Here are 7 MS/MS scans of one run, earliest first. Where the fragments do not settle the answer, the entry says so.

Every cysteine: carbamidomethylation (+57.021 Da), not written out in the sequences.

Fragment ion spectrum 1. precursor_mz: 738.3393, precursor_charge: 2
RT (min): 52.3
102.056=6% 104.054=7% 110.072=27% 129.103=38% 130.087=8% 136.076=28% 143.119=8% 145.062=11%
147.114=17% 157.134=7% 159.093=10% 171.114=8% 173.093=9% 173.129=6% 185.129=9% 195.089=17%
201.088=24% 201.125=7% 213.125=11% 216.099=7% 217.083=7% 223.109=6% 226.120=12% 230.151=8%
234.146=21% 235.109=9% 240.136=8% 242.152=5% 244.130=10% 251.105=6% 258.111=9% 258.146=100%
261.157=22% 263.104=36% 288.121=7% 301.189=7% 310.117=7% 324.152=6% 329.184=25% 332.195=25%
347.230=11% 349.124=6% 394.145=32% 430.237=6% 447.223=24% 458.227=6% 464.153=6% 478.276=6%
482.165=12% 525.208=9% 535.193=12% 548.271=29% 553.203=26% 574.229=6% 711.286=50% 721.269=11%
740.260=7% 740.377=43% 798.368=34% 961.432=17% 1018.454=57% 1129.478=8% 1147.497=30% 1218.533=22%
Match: SGLAEGYSYTDANK
Probability: 0.99
Not ruled out: none close
PTMs: none
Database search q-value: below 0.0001
Protein match: Cytochrome c (CYC1, P53698)
Location: 47-60
Neutral mass: 1474.664 Da
Order not shown by the fragments: S1-G2, S8-Y9
Explained peaks:
102.056=6%(Imm-E) 104.054=7%(none) 110.072=27%(none) 129.103=38%(y_1-H2O+) 130.087=8%(y_1-NH3+) 136.076=28%(Imm-Y) 143.119=8%(internal GL-CO) 145.062=11%(b_2+)
147.114=17%(y_1+) 157.134=7%(internal LA-CO) 159.093=10%(none) 171.114=8%(internal GL) 173.093=9%(internal AE-CO) 173.129=6%(none) 185.129=9%(internal LA) 195.089=17%(none)
201.088=24%(internal AE) 201.125=7%(none) 213.125=11%(none) 216.099=7%(none) 217.083=7%(internal TD) 223.109=6%(internal YS-CO) 226.120=12%(none) 230.151=8%(a_3+)
234.146=21%(none) 235.109=9%(none) 240.136=8%(b_3-H2O+) 242.152=5%(internal GLA) 244.130=10%(y_2-NH3+) 251.105=6%(internal YS) 258.111=9%(internal AEG) 258.146=100%(b_3+)
261.157=22%(y_2+) 263.104=36%(none) 288.121=7%(internal TDA) 301.189=7%(a_4+) 310.117=7%(none) 324.152=6%(none) 329.184=25%(b_4+) 332.195=25%(y_3+)
347.230=11%(none) 349.124=6%(none) 394.145=32%(none) 430.237=6%(none) 447.223=24%(y_4+) 458.227=6%(b_5+) 464.153=6%(none) 478.276=6%(none)
482.165=12%(none) 525.208=9%(none) 535.193=12%(none) 548.271=29%(y_5+) 553.203=26%(none) 574.229=6%(none) 711.286=50%(none) 721.269=11%(none)
740.260=7%(none) 740.377=43%(none) 798.368=34%(y_7+) 961.432=17%(y_8+) 1018.454=57%(y_9+) 1129.478=8%(y_10-H2O+) 1147.497=30%(y_10+) 1218.533=22%(y_11+)

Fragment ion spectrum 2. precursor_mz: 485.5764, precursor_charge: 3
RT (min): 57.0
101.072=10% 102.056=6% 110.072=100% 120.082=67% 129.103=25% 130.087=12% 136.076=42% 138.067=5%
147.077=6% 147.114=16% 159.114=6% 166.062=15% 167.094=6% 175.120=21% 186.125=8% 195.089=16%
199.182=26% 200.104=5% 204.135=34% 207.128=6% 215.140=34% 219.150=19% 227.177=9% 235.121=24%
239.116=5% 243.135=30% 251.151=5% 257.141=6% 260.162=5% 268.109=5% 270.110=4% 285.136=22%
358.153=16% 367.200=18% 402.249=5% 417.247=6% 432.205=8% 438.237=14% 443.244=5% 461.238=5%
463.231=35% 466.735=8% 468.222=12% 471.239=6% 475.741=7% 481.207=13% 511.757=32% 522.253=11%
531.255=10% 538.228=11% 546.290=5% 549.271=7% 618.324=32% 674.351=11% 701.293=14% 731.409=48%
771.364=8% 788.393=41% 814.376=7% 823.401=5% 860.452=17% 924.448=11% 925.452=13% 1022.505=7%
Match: VFFHTDAAQAYGK
Probability: 0.99
Not ruled out: none close
PTMs: none
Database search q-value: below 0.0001
Protein match: Cysteine desulfurase, mitochondrial (NFS1, P87185)
Location: 257-269
Neutral mass: 1453.707 Da
Order not shown by the fragments: V1-F3, D6-Q9
Explained peaks:
101.072=10%(Imm-Q) 102.056=6%(none) 110.072=100%(Imm-H) 120.082=67%(Imm-F) 129.103=25%(y_1-H2O+) 130.087=12%(y_1-NH3+) 136.076=42%(Imm-Y) 138.067=5%(none)
147.077=6%(none) 147.114=16%(y_1+) 159.114=6%(none) 166.062=15%(none) 167.094=6%(none) 175.120=21%(none) 186.125=8%(y_2-H2O+) 195.089=16%(none)
199.182=26%(none) 200.104=5%(none) 204.135=34%(y_2+) 207.128=6%(none) 215.140=34%(none) 219.150=19%(a_2+) 227.177=9%(none) 235.121=24%(none)
239.116=5%(none) 243.135=30%(none) 251.151=5%(none) 257.141=6%(none) 260.162=5%(none) 268.109=5%(none) 270.110=4%(none) 285.136=22%(none)
358.153=16%(none) 367.200=18%(y_3+) 402.249=5%(none) 417.247=6%(none) 432.205=8%(internal FFH) 438.237=14%(y_4+) 443.244=5%(none) 461.238=5%(none)
463.231=35%(none) 466.735=8%(none) 468.222=12%(none) 471.239=6%(none) 475.741=7%(none) 481.207=13%(none) 511.757=32%(none) 522.253=11%(y_10-H2O++)
531.255=10%(y_10++) 538.228=11%(none) 546.290=5%(none) 549.271=7%(y_5-NH3+) 618.324=32%(none) 674.351=11%(none) 701.293=14%(none) 731.409=48%(none)
771.364=8%(none) 788.393=41%(none) 814.376=7%(none) 823.401=5%(y_8+) 860.452=17%(none) 924.448=11%(y_9+) 925.452=13%(none) 1022.505=7%(none)

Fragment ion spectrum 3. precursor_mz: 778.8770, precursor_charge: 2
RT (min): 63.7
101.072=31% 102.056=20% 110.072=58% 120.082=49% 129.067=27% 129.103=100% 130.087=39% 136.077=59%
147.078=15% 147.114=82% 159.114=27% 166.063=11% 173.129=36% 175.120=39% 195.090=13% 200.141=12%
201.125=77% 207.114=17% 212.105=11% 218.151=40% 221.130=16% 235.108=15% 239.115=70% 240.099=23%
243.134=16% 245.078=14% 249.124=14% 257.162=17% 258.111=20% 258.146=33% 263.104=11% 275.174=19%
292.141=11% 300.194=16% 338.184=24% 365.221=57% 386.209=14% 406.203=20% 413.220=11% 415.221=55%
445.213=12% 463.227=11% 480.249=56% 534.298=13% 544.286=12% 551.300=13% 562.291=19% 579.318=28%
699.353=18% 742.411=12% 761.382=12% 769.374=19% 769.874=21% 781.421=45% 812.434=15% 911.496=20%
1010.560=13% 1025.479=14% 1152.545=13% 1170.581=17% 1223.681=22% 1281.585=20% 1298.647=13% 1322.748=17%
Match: QQQQQQQQQQEK
Probability: 0.65
Not ruled out: none close
Neutral mass: 1555.739 Da
Explained peaks:
101.072=31%(a_1+) 102.056=20%(Imm-E) 110.072=58%(none) 120.082=49%(none) 129.067=27%(none) 129.103=100%(y_1-H2O+) 130.087=39%(y_1-NH3+) 136.077=59%(none)
147.078=15%(none) 147.114=82%(y_1+) 159.114=27%(none) 166.063=11%(none) 173.129=36%(none) 175.120=39%(none) 195.090=13%(none) 200.141=12%(none)
201.125=77%(none) 207.114=17%(none) 212.105=11%(none) 218.151=40%(none) 221.130=16%(none) 235.108=15%(none) 239.115=70%(b_2-H2O+) 240.099=23%(b_2-NH3+)
243.134=16%(none) 245.078=14%(none) 249.124=14%(none) 257.162=17%(none) 258.111=20%(none) 258.146=33%(y_2-H2O+) 263.104=11%(none) 275.174=19%(none)
292.141=11%(none) 300.194=16%(none) 338.184=24%(none) 365.221=57%(none) 386.209=14%(y_3-H2O+) 406.203=20%(none) 413.220=11%(none) 415.221=55%(none)
445.213=12%(none) 463.227=11%(none) 480.249=56%(none) 534.298=13%(none) 544.286=12%(none) 551.300=13%(none) 562.291=19%(none) 579.318=28%(none)
699.353=18%(none) 742.411=12%(none) 761.382=12%(none) 769.374=19%(b_6+) 769.874=21%(precursor-H2O++) 781.421=45%(none) 812.434=15%(none) 911.496=20%(none)
1010.560=13%(none) 1025.479=14%(b_8+) 1152.545=13%(none) 1170.581=17%(none) 1223.681=22%(none) 1281.585=20%(b_10+) 1298.647=13%(none) 1322.748=17%(none)

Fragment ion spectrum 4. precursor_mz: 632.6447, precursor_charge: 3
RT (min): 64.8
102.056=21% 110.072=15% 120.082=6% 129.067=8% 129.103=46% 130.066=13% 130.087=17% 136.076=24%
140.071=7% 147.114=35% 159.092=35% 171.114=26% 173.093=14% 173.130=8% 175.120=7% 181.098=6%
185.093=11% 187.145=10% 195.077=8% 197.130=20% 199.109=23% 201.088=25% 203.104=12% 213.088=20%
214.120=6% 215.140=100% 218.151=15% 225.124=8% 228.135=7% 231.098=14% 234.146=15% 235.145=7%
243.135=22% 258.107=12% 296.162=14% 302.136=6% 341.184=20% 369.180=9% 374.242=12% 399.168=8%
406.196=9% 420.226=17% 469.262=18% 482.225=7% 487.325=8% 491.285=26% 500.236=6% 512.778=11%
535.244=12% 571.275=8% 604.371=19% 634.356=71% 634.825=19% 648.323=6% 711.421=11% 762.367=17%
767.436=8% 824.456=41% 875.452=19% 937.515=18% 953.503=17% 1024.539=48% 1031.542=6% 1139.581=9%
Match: TPTEAAWDSPESHIGVAK
Probability: 0.99
Not ruled out: none close
PTMs: none
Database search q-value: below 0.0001
Protein match: Cystathionine beta-synthase (CYS4, Q59T95)
Location: 125-142
Neutral mass: 1894.912 Da
Order not shown by the fragments: T1-P2, T3-A5, P10-E11, S12-H13, G15-V16
Explained peaks:
102.056=21%(Imm-E) 110.072=15%(Imm-H) 120.082=6%(none) 129.067=8%(none) 129.103=46%(y_1-H2O+) 130.066=13%(none) 130.087=17%(y_1-NH3+) 136.076=24%(none)
140.071=7%(none) 147.114=35%(y_1+) 159.092=35%(Imm-W) 171.114=26%(a_2+) 173.093=14%(none) 173.130=8%(none) 175.120=7%(none) 181.098=6%(b_2-H2O+)
185.093=11%(none) 187.145=10%(none) 195.077=8%(none) 197.130=20%(none) 199.109=23%(b_2+) 201.088=25%(none) 203.104=12%(none) 213.088=20%(none)
214.120=6%(none) 215.140=100%(none) 218.151=15%(y_2+) 225.124=8%(none) 228.135=7%(internal GVA) 231.098=14%(none) 234.146=15%(none) 235.145=7%(none)
243.135=22%(none) 258.107=12%(none) 296.162=14%(none) 302.136=6%(internal TEA) 341.184=20%(none) 369.180=9%(none) 374.242=12%(y_4+) 399.168=8%(none)
406.196=9%(none) 420.226=17%(none) 469.262=18%(y_9++) 482.225=7%(b_5-H2O+) 487.325=8%(y_5+) 491.285=26%(none) 500.236=6%(b_5+) 512.778=11%(y_10++)
535.244=12%(none) 571.275=8%(b_6+) 604.371=19%(none) 634.356=71%(none) 634.825=19%(none) 648.323=6%(none) 711.421=11%(y_7+) 762.367=17%(none)
767.436=8%(none) 824.456=41%(none) 875.452=19%(none) 937.515=18%(y_9+) 953.503=17%(none) 1024.539=48%(y_10+) 1031.542=6%(none) 1139.581=9%(y_11+)
Further peaks fit a co-eluting peptide: ETGVINLEGDSK/2 at m/z 631.32, with b_2+ (231.098), y_2+ (234.146), y_4+ (406.196), y_6+ (648.323), y_7+ (762.367), y_8+ (875.452), y_10+ (1031.542)

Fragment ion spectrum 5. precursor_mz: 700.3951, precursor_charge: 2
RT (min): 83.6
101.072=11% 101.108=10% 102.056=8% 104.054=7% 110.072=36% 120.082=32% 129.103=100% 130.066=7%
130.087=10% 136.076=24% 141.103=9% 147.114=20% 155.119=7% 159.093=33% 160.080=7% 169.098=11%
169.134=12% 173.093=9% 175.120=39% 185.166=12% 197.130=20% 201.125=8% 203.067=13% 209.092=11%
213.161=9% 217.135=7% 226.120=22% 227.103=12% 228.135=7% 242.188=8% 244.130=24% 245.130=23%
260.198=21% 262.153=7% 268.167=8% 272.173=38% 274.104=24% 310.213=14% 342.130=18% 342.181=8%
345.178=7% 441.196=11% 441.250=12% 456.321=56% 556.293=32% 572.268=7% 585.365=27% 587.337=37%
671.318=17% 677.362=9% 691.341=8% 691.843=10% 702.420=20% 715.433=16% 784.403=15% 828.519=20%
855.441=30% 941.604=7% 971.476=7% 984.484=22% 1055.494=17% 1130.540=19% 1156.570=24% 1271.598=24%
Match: SDAANLLKPMLAR
Probability: 0.90
Not ruled out: none close
PTMs: none
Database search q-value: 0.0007
Protein match: Chaperone ATPase (HSP104, A0A1D8PTP9)
Location: 293-305
Neutral mass: 1398.776 Da
Order not shown by the fragments: S1-D2, A4-N5, P9-A12
Explained peaks:
101.072=11%(none) 101.108=10%(Imm-K) 102.056=8%(none) 104.054=7%(Imm-M) 110.072=36%(none) 120.082=32%(none) 129.103=100%(none) 130.066=7%(none)
130.087=10%(none) 136.076=24%(none) 141.103=9%(none) 147.114=20%(none) 155.119=7%(none) 159.093=33%(none) 160.080=7%(none) 169.098=11%(none)
169.134=12%(none) 173.093=9%(none) 175.120=39%(y_1+) 185.166=12%(none) 197.130=20%(none) 201.125=8%(none) 203.067=13%(b_2+) 209.092=11%(none)
213.161=9%(none) 217.135=7%(none) 226.120=22%(none) 227.103=12%(none) 228.135=7%(none) 242.188=8%(none) 244.130=24%(none) 245.130=23%(none)
260.198=21%(none) 262.153=7%(none) 268.167=8%(none) 272.173=38%(none) 274.104=24%(b_3+) 310.213=14%(none) 342.130=18%(none) 342.181=8%(none)
345.178=7%(none) 441.196=11%(none) 441.250=12%(none) 456.321=56%(none) 556.293=32%(none) 572.268=7%(b_6+) 585.365=27%(none) 587.337=37%(y_5+)
671.318=17%(none) 677.362=9%(none) 691.341=8%(none) 691.843=10%(none) 702.420=20%(none) 715.433=16%(y_6+) 784.403=15%(none) 828.519=20%(y_7+)
855.441=30%(none) 941.604=7%(y_8+) 971.476=7%(none) 984.484=22%(none) 1055.494=17%(none) 1130.540=19%(none) 1156.570=24%(none) 1271.598=24%(none)
Further peaks fit a co-eluting peptide: KDTAEAIDFFSR/2 at m/z 700.35, with b_2+ (244.130), y_2+ (262.153), b_3+ (345.178), y_4+ (556.293), y_5+ (671.318), y_6+ (784.403), y_7+ (855.441), y_8+ (984.484), y_10+ (1156.570), y_11+ (1271.598)

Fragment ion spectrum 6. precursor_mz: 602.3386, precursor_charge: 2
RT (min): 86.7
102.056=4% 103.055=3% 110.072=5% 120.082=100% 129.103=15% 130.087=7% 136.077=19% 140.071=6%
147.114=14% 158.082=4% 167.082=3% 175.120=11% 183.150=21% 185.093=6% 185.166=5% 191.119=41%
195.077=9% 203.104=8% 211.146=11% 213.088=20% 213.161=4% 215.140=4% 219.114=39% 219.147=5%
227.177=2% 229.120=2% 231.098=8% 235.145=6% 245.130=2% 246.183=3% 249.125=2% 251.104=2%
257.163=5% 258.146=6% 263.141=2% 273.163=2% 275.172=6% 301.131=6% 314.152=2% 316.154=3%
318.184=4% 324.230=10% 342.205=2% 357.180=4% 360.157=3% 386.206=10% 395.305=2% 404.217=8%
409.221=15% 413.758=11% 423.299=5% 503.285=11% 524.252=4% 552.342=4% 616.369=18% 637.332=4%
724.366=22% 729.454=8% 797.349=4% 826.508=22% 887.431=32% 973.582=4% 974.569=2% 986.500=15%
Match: ETFPILVEQK
Probability: 0.99
Not ruled out: none close
PTMs: none
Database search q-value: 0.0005
Protein match: Mannose-1-phosphate guanyltransferase (MPG1, O93827)
Location: 197-206
Neutral mass: 1202.663 Da
Order not shown by the fragments: E1-T2
Explained peaks:
102.056=4%(a_1+) 103.055=3%(none) 110.072=5%(none) 120.082=100%(Imm-F) 129.103=15%(y_1-H2O+) 130.087=7%(y_1-NH3+) 136.077=19%(none) 140.071=6%(none)
147.114=14%(y_1+) 158.082=4%(none) 167.082=3%(none) 175.120=11%(none) 183.150=21%(internal PI-CO) 185.093=6%(none) 185.166=5%(internal LV-CO) 191.119=41%(none)
195.077=9%(none) 203.104=8%(a_2+) 211.146=11%(internal PI) 213.088=20%(b_2-H2O+) 213.161=4%(internal LV) 215.140=4%(none) 219.114=39%(none) 219.147=5%(none)
227.177=2%(internal IL) 229.120=2%(internal VE) 231.098=8%(b_2+) 235.145=6%(none) 245.130=2%(internal FP) 246.183=3%(none) 249.125=2%(internal TF) 251.104=2%(none)
257.163=5%(y_2-H2O+) 258.146=6%(y_2-NH3+) 263.141=2%(none) 273.163=2%(none) 275.172=6%(y_2+) 301.131=6%(none) 314.152=2%(none) 316.154=3%(none)
318.184=4%(none) 324.230=10%(internal PIL) 342.205=2%(internal LVE) 357.180=4%(internal VEQ) 360.157=3%(b_3-H2O+) 386.206=10%(y_3-H2O+) 395.305=2%(none) 404.217=8%(y_3+)
409.221=15%(none) 413.758=11%(y_7++) 423.299=5%(internal PILV) 503.285=11%(y_4+) 524.252=4%(none) 552.342=4%(internal PILVE) 616.369=18%(y_5+) 637.332=4%(none)
724.366=22%(none) 729.454=8%(y_6+) 797.349=4%(none) 826.508=22%(y_7+) 887.431=32%(none) 973.582=4%(y_8+) 974.569=2%(none) 986.500=15%(none)

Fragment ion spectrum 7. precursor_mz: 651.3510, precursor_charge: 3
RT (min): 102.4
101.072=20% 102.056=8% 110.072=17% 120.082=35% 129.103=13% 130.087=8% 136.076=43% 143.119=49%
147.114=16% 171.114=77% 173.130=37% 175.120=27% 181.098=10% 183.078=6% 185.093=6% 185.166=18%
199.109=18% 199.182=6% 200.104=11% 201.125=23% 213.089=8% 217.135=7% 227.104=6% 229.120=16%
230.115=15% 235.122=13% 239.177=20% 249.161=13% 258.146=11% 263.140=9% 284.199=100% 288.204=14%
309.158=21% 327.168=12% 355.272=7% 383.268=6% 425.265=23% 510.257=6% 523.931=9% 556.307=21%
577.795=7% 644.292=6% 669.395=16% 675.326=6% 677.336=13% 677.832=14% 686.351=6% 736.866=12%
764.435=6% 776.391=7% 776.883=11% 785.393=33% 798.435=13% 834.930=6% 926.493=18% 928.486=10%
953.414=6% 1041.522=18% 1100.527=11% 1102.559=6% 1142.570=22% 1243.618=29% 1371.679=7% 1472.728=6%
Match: GLLVPTQTTDQELMHLR
Probability: 0.99
Not ruled out: none close
PTMs: none
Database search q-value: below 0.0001
Protein match: Eukaryotic translation initiation factor 6 (TIF6, Q59L13)
Location: 69-85
Neutral mass: 1951.031 Da
Order not shown by the fragments: G1-L2
Explained peaks:
101.072=20%(Imm-Q) 102.056=8%(Imm-E) 110.072=17%(Imm-H) 120.082=35%(none) 129.103=13%(none) 130.087=8%(none) 136.076=43%(none) 143.119=49%(a_2+)
147.114=16%(none) 171.114=77%(b_2+) 173.130=37%(none) 175.120=27%(y_1+) 181.098=10%(internal PT-H2O) 183.078=6%(none) 185.093=6%(none) 185.166=18%(none)
199.109=18%(internal PT) 199.182=6%(none) 200.104=11%(none) 201.125=23%(none) 213.089=8%(none) 217.135=7%(none) 227.104=6%(none) 229.120=16%(none)
230.115=15%(internal TQ) 235.122=13%(none) 239.177=20%(none) 249.161=13%(none) 258.146=11%(none) 263.140=9%(none) 284.199=100%(b_3+) 288.204=14%(y_2+)
309.158=21%(internal PTQ-H2O) 327.168=12%(internal PTQ) 355.272=7%(a_4+) 383.268=6%(b_4+) 425.265=23%(y_3+) 510.257=6%(none) 523.931=9%(none) 556.307=21%(y_4+)
577.795=7%(none) 644.292=6%(internal PTQTTD) 669.395=16%(y_5+) 675.326=6%(none) 677.336=13%(y_11-H2O++) 677.832=14%(y_11-NH3++) 686.351=6%(none) 736.866=12%(y_12++)
764.435=6%(none) 776.391=7%(y_13-H2O++) 776.883=11%(y_13-NH3++) 785.393=33%(y_13++) 798.435=13%(y_6+) 834.930=6%(y_14++) 926.493=18%(y_7+) 928.486=10%(none)
953.414=6%(none) 1041.522=18%(y_8+) 1100.527=11%(none) 1102.559=6%(none) 1142.570=22%(y_9+) 1243.618=29%(y_10+) 1371.679=7%(y_11+) 1472.728=6%(y_12+)

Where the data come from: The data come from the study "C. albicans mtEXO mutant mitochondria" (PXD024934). The origin of the sample is Candida albicans. Sample conditions: material: isolated mitochondria; extract: FASP trypsin digest. Digestion protease: trypsin. Instrument: LTQ Orbitrap Elite, HCD.